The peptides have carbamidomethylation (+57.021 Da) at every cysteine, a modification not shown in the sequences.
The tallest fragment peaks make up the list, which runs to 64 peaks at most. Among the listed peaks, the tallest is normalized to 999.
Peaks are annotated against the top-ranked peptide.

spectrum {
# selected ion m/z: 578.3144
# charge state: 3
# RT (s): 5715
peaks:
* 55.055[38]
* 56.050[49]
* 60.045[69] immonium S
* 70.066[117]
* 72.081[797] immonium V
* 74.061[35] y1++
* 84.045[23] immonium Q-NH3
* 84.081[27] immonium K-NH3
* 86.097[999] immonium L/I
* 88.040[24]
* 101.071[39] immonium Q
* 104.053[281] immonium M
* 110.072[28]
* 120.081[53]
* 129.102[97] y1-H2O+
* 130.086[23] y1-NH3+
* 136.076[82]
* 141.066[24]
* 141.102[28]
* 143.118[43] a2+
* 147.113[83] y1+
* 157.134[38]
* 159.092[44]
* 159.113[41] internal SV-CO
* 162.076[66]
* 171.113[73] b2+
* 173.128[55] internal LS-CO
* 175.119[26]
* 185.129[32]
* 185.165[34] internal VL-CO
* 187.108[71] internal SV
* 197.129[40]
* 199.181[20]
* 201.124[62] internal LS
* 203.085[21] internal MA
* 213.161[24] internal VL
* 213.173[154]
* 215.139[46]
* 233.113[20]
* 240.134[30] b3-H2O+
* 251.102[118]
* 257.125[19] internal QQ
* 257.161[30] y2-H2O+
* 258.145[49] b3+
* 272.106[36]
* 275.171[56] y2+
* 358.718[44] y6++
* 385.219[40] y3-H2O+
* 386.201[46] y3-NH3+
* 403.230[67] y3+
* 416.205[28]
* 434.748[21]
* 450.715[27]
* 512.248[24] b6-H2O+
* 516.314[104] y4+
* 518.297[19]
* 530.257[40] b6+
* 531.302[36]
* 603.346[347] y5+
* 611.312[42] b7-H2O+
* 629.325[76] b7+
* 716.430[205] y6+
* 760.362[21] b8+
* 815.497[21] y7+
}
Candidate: LGSGSQVMASVLSLQQK
Match probability: 99%
PTMs: none | Elemental formula: C73H129N21O25S | Theoretical neutral mass: 1731.9189 Da | Mass error: +1.4 ppm | Share of listed intensity explained: 77% | Backbone bonds with an ion: 12 of 16 | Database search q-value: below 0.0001 | Taxon: Cryptococcus neoformans | Measured neutral mass: 1731.921 Da | Order taken from the database: L1-G2, G4-Q6, A9-S10

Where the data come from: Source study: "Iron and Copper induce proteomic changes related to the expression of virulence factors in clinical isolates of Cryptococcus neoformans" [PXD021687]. The sample originates from Cryptococcus neoformans VNI. Experimental condition: strain: clinical isolate 2807 (VNI); material: cytoplasmic protein extract of yeast cells; medium: minimal medium. enzyme=trypsin. Spectrometer: Q Exactive HF.